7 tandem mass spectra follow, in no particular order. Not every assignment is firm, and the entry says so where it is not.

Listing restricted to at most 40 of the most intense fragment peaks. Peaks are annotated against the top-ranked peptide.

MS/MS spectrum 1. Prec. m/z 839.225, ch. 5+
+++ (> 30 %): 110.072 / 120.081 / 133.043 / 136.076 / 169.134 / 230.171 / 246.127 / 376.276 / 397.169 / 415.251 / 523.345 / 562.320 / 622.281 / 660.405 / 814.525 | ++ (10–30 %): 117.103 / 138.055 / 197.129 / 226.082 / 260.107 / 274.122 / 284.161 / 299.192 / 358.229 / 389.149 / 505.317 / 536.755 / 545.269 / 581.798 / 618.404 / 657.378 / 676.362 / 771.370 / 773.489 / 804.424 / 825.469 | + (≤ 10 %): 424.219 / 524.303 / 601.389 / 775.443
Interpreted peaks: -
Putative peptide: unassigned

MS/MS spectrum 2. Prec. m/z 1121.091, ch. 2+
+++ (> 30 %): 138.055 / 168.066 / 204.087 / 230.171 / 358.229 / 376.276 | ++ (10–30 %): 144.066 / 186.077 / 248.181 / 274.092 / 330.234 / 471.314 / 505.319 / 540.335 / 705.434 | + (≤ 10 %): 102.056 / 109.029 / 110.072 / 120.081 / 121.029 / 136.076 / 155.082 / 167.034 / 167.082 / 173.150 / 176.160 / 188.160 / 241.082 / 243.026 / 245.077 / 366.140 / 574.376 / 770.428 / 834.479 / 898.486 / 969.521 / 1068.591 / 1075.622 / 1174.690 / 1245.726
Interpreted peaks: 376.276 is y1, 505.319 is y2, 705.434 is y4, 834.479 is y5, 1075.622 is y7, 1174.690 is y8, 1245.726 is y9, 358.229 is b1, 471.314 is b2, 540.335 is b3-H3PO4, 770.428 is b5-H3PO4, 898.486 is b6-H3PO4, 969.521 is b7-H3PO4, 1068.591 is b8-H3PO4, 330.234 is a1, 102.056 is imm. E, 230.171 is cleaved tag
Putative peptide: (tmt)-QLS(ph)TEQAVLQESLEK(tmt) (fairly confident) / (tmt)-QLST(ph)EQAVLQESLEK(tmt) (doubtful)

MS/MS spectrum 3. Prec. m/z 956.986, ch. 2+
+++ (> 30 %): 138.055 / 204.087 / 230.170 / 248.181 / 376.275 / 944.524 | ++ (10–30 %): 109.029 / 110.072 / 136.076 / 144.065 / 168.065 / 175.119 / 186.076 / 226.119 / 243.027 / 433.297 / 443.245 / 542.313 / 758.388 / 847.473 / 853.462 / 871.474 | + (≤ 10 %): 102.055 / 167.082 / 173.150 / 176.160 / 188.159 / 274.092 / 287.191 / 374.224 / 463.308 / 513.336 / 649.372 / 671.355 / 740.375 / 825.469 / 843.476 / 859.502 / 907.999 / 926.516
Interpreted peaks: 376.275 is y1, 433.297 is y2, 649.372 is y4, 847.473 is y6, 944.524 is y7, 287.191 is b1, 374.224 is b2, 926.516 is y7-H2O, 443.245 is b3-H3PO4, 542.313 is b4-H3PO4, 671.355 is b5-H3PO4, 758.388 is b6-H3PO4, 871.474 is b7-H3PO4, 907.999 is prec-H3PO4²⁺, 102.055 is imm. E, 230.170 is cleaved tag
Putative peptide: (tmt)-GSS(ph)VESLPPTSEGK(tmt) (fairly confident) / (tmt)-GSSVES(ph)LPPTSEGK(tmt) (doubtful)

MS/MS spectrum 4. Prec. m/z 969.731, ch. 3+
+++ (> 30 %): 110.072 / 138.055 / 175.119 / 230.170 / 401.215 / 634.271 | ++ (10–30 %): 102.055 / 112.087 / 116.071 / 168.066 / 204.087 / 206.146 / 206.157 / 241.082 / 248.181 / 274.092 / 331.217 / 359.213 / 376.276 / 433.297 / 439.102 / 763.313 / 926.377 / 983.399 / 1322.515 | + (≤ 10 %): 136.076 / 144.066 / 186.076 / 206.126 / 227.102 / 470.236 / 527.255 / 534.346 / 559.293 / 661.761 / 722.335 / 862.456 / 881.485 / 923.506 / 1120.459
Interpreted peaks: 175.119 is y1, 401.215 is y3, 359.213 is b1, 634.271 is b3, 763.313 is b4, 926.377 is b5, 983.399 is b6, 1120.459 is b7, 1322.515 is b9, 661.761 is b9²⁺, 470.236 is y4-H3PO4, 923.506 is y8-H3PO4, 331.217 is a1, 227.102 is int. PE, 102.055 is imm. E, 110.072 is imm. H, 112.087 is imm. R-NH3, 136.076 is imm. Y, 230.170 is cleaved tag
Putative peptide: (tmt)-EC(cam)DEYGHSDSC(cam)WMPVRTS(ph)PER (fairly confident)

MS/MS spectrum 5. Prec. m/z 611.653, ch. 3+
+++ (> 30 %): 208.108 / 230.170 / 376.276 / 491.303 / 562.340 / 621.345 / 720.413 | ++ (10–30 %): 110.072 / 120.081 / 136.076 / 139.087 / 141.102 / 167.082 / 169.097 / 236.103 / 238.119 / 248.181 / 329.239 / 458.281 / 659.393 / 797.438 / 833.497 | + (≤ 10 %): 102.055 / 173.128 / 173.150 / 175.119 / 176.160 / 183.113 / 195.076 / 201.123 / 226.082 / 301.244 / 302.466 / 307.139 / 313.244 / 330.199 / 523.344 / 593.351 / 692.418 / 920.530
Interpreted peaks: 376.276 is y1, 491.303 is y2, 562.340 is y3, 659.393 is y4, 330.199 is y4²⁺, 329.239 is b1, 458.281 is b2, 621.345 is b3, 720.413 is b4, 833.497 is b5, 920.530 is b6, 301.244 is a1, 593.351 is a3, 692.418 is a4, 141.102 is int. PA-CO, 169.097 is int. PA, 173.128 is int. LS-CO, 183.113 is int. LS-H2O, 201.123 is int. LS, 102.055 is imm. E, 136.076 is imm. Y, 230.170 is cleaved tag
Putative peptide: (tmt)-VEYVLSSS(ph)PADK(tmt) (leaning) / (tmt)-VEYVLSS(ph)SPADK(tmt) (doubtful) / (tmt)-VEYVLS(ph)SSPADK(tmt) (doubtful)

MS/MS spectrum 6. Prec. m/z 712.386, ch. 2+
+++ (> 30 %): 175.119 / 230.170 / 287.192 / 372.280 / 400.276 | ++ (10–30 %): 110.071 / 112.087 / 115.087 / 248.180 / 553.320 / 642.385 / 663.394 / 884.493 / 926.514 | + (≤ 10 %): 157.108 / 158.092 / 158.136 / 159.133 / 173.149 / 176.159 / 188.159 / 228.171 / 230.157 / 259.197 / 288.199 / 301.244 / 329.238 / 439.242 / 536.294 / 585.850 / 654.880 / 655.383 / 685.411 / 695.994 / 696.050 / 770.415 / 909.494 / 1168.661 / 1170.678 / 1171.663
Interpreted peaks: -
Putative peptide: unidentified

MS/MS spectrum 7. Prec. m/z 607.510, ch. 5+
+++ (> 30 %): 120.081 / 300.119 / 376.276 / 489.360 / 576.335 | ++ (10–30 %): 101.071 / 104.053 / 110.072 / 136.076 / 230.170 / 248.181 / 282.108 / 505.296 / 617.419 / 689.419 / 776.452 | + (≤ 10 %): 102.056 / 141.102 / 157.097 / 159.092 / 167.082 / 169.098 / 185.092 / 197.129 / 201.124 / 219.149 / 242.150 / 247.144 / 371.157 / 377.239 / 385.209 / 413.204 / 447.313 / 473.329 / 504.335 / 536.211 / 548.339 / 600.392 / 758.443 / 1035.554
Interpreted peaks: -
Putative peptide: none found

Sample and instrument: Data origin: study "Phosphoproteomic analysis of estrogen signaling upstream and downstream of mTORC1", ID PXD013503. The biological source of the sample is Homo sapiens. Cells digested with trypsin, TMT-labelled, phosphopeptide-enriched and fractionated; LC-MS/MS on a Q Exactive. The mass spectrometer used for acquisition was Q Exactive.